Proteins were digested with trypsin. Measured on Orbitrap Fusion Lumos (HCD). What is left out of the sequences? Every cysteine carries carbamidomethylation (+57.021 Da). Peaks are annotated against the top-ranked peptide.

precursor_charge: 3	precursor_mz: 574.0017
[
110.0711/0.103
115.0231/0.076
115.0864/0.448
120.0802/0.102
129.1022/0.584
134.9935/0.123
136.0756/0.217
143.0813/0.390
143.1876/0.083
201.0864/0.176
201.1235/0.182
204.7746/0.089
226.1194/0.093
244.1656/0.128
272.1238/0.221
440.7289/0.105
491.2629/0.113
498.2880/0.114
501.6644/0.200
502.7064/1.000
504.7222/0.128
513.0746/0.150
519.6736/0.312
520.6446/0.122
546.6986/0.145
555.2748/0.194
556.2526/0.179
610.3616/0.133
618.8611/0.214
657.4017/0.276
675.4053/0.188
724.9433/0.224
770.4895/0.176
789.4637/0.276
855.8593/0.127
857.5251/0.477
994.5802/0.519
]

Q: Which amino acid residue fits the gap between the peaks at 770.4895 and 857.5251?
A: gap=87.0356; residue=serine (S); residue mass=87.0320

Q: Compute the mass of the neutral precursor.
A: Taking the proton mass 1.00728 off the m/z and then multiplying by 3 gives 1718.983 Da.

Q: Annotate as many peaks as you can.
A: y(1)-H2O at 129.1022; y(9) at 994.5802; y(8) at 857.5251; a(2) at 115.0864; b(2) at 143.0813; y(14)++ at 789.4637; y(6) at 657.4017; y(13)++ at 724.9433; b(3) at 272.1238; y(11)++ at 618.8611; y(12)++ at 675.4053; int(SL) at 201.1235; int(AE) at 201.0864; y(7) at 770.4895; imm(H) at 110.0711

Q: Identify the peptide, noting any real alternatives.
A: {"AAEVLNKHSLSGRPLK": "very strong, 99%"}